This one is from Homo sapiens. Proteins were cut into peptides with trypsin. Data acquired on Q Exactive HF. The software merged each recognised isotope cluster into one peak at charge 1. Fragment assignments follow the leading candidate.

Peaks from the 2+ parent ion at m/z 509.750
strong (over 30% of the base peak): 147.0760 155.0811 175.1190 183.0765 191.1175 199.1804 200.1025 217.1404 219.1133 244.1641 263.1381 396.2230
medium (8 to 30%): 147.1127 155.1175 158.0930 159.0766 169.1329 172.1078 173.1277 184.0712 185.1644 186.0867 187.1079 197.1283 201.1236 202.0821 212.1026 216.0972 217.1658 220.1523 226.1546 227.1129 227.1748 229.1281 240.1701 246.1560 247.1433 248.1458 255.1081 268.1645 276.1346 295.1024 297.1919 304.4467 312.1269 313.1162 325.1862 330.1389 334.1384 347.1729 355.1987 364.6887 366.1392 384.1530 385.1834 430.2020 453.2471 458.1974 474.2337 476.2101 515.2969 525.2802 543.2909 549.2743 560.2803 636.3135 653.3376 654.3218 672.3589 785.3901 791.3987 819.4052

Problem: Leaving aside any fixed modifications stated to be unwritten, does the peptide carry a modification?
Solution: None to report.

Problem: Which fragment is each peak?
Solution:
- y(2)+, 147.0760
- internal GGS-H2O, 184.0712
- a(2)+, 191.1175
- internal GGS, 202.0821
- internal GPG, 212.1026
- y(3)-H2O+, 216.0972
- b(2)+, 219.1133
- internal PGL, 268.1645
- b(3)+, 276.1346
- internal GPGL, 325.1862
- y(5)-H2O+, 330.1389
- internal PGLQ, 396.2230
- b(5)+, 430.2020
- internal PGLQG, 453.2471
- y(6)-H2O+, 458.1974
- y(6)+, 476.2101
- a(6)+, 515.2969
- b(6)-H2O+, 525.2802
- b(6)+, 543.2909
- b(7)-H2O+, 653.3376
- b(7)-NH3+, 654.3218
- b(9)+, 785.3901

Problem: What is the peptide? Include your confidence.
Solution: AFGPGLQGGSAG
Estimated probability: 99%